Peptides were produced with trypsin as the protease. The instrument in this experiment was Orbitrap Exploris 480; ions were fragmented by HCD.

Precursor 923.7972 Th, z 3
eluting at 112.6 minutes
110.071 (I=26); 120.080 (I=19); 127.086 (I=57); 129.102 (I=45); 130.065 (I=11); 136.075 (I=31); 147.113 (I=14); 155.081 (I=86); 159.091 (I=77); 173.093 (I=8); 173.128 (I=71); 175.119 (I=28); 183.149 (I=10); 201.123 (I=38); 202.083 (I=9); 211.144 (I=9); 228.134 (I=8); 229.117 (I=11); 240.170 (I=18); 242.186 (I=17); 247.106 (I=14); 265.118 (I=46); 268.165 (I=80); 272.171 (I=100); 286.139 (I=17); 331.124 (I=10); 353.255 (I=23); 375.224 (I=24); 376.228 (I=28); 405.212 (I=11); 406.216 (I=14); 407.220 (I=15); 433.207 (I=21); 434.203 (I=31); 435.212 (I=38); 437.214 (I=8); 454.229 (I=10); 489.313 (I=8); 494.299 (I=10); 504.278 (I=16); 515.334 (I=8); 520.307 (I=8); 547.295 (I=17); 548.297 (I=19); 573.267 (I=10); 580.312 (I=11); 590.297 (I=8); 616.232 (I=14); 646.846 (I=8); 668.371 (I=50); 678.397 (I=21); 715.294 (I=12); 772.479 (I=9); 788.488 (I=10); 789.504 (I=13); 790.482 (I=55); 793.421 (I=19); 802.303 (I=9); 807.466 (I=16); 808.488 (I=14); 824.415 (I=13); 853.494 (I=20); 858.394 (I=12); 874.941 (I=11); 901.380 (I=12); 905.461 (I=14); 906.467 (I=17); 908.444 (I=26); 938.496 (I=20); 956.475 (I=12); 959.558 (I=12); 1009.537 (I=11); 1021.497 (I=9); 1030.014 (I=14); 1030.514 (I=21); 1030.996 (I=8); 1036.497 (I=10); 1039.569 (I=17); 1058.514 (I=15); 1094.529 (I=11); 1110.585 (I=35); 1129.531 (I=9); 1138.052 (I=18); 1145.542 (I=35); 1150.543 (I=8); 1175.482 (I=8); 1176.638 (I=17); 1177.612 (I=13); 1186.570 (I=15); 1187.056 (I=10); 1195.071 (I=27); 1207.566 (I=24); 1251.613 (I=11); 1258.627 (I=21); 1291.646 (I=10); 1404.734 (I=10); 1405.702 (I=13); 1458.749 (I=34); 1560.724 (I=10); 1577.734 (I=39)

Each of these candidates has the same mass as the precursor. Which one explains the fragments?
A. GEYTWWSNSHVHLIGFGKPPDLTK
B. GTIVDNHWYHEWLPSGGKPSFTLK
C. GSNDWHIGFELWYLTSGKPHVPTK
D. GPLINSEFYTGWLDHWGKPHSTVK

D

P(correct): 99%
Fragment ions:
110.071 immonium H
120.080 immonium F
127.086 a2
129.102 y1-H2O
136.075 immonium Y
147.113 y1
155.081 b2
159.091 immonium W
240.170 a3
268.165 b3
331.124 int. NSE
580.312 y10-NH3++
668.371 y6
824.415 y14++
853.494 y8
874.941 y15++
956.475 y16++
1021.497 b9
1030.014 y17++
1030.514 y17++ M+1
1039.569 y9
1094.529 y18++
1129.531 y19-NH3++
1138.052 y19++
1176.638 y10
1186.570 y20-NH3++
1195.071 y20++
1251.613 y21++
1291.646 y11
1404.734 y12